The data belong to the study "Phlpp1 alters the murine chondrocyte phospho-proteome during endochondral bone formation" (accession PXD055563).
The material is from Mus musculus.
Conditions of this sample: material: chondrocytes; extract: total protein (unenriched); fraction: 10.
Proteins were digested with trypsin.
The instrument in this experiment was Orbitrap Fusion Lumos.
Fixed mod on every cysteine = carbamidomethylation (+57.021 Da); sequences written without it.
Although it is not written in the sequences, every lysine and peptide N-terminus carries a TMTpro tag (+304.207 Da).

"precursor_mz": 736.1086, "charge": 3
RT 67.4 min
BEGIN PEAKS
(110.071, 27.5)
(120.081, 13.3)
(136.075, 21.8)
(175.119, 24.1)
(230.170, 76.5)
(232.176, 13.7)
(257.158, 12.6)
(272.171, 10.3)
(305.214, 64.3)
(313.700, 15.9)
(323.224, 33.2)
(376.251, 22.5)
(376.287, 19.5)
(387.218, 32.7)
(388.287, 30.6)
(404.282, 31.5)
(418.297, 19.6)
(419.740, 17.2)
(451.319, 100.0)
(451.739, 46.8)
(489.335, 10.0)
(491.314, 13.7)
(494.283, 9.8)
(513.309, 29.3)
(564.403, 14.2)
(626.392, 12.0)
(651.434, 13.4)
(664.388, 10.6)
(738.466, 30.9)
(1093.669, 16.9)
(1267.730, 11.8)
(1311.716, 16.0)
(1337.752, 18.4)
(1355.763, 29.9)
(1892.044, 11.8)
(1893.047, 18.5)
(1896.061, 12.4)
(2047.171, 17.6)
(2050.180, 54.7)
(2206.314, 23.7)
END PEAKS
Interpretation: VKEESSSISSLK
P(correct): 99%
Next best: nothing close
Molecular formula: C78[13C]21H171N17[15N]6O31
Calculated mass: 2205.3038 Da
Precursor error: +0.1 ppm
Bond coverage: 7 of 11
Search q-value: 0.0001
Organism: Mus musculus
Precursor neutral mass: 2205.304 Da
Residues the ladder does not order: K2-S5
Labelled peaks: 305.214 = tag ion | 376.287 = a1 | 404.282 = b1 | 451.319 = y1 | 513.309 = y7 2+ | 564.403 = y2 | 651.434 = y3 | 738.466 = y4 | 1337.752 = b7-H2O | 1355.763 = b7 | 2206.314 = parent